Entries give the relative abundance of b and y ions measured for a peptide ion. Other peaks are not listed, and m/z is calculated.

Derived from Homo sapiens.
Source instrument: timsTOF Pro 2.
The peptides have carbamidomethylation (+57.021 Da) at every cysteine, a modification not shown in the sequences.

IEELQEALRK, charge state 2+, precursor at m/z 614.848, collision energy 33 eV
243.134 67 b2
372.177 693 b3
416.298 999 y3
487.335 426 y4
613.319 539 b5
616.378 473 y5
742.362 320 b6
744.436 926 y6
857.520 613 y7
986.563 679 y8
1115.605 160 y9

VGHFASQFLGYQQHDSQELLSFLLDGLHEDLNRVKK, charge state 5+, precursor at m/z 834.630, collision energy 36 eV
275.208 345 y2
436.769 274 y7(2+)
437.714 493 b8(2+)
441.224 404 b4
494.256 231 b9(2+)
512.262 496 b5
599.294 142 b6
654.873 225 y11(2+)
712.386 28 y12(2+)
727.352 268 b7
757.504 426 y6
768.928 672 y13(2+)
825.470 265 y14(2+)
858.400 210 b15(2+)
872.531 126 y7
874.421 453 b8
899.005 296 y15(2+)
942.521 999 y16(2+)
965.945 456 b17(2+)
987.505 154 b9
999.063 712 y17(2+)
1001.574 237 y8
1030.466 715 b18(2+)
1044.526 327 b10
1055.605 259 y18(2+)
1087.009 244 b19(2+)
1120.126 351 y19(2+)
1143.551 308 b20(2+)
1187.067 34 b21(2+)
1207.589 361 b11
1260.601 194 b22(2+)

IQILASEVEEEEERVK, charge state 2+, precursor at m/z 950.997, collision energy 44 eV
355.234 841 b3
468.318 379 b4
539.355 746 b5
660.367 607 y5
755.430 411 b7
854.498 221 b8
918.453 386 y7
1047.495 999 y8
1146.564 455 y9
1275.606 436 y10
1362.638 303 y11
1433.675 405 y12
1659.844 70 y14

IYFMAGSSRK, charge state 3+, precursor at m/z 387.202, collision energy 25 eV
368.692 790 y7(2+)
424.223 371 b3
477.278 359 y4
534.299 999 y5
605.337 891 y6
736.377 269 y7
883.445 108 y8

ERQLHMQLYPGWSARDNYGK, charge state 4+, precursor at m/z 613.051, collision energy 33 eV
204.134 134 y2
286.151 156 b2
332.680 229 b5(2+)
367.198 158 y3
398.200 282 b6(2+)
412.206 219 y7(2+)
414.210 161 b3
462.229 408 b7(2+)
481.241 110 y4
518.771 999 b8(2+)
527.294 284 b4
548.762 155 y9(2+)
577.273 284 y10(2+)
596.267 95 y5
600.303 264 b9(2+)
625.799 674 y11(2+)
648.830 156 b10(2+)
664.353 263 b5
677.340 153 b11(2+)
707.331 247 y12(2+)
752.369 79 y6
763.873 176 y13(2+)
770.380 129 b12(2+)
795.393 230 b6
823.406 151 y7
827.902 169 y14(2+)
893.422 130 y15(2+)
910.438 153 y8
923.452 82 b7
961.952 182 y16(2+)
1036.536 42 b8
1042.000 77 b17(2+)
1096.517 118 y9
1123.532 74 b18(2+)
1153.538 156 y10
1199.599 61 b9
1250.591 90 y11
1413.655 15 y12

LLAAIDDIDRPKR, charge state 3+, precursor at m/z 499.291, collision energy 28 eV
227.175 408 b2
298.213 90 b3
392.743 37 y6(2+)
400.267 404 y3
450.257 383 y7(2+)
507.770 461 y8(2+)
556.368 375 y4
564.312 563 y9(2+)
599.831 457 y10(2+)
635.349 999 y11(2+)
691.891 534 y12(2+)
784.479 563 y6

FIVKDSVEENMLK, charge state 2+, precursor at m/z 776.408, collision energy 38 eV
260.197 455 y2
261.160 492 b2
360.228 376 b3
391.237 153 y3
488.323 362 b4
505.280 483 y4
603.350 209 b5
634.323 321 y5
763.365 283 y6
789.451 223 b7
862.434 469 y7
918.493 330 b8
949.466 288 y8
1047.536 999 b9
1064.493 172 y9
1161.579 437 b10
1192.588 344 y10
1291.656 437 y11
1292.619 288 b11

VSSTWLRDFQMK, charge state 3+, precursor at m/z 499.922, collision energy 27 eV
553.280 268 y4
561.267 336 b5
562.289 328 y8(2+)
610.807 29 b10(2+)
612.813 197 y9(2+)
656.329 307 y10(2+)
668.307 241 y5
676.327 252 b11(2+)
699.845 999 y11(2+)
1220.606 184 b10
1224.619 178 y9

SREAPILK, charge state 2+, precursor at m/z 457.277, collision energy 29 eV
260.197 340 y2
373.183 242 b3
373.281 334 y3
444.220 999 b4
541.273 395 b5
541.371 107 y5
654.357 518 b6
670.413 306 y6
767.441 325 b7
826.515 153 y7

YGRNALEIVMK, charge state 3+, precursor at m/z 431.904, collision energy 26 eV
278.153 695 y2
377.222 825 y3
562.273 886 b5
565.821 999 y10(2+)
574.300 443 b10(2+)
619.348 712 y5
675.357 669 b6
804.400 434 b7
917.484 504 b8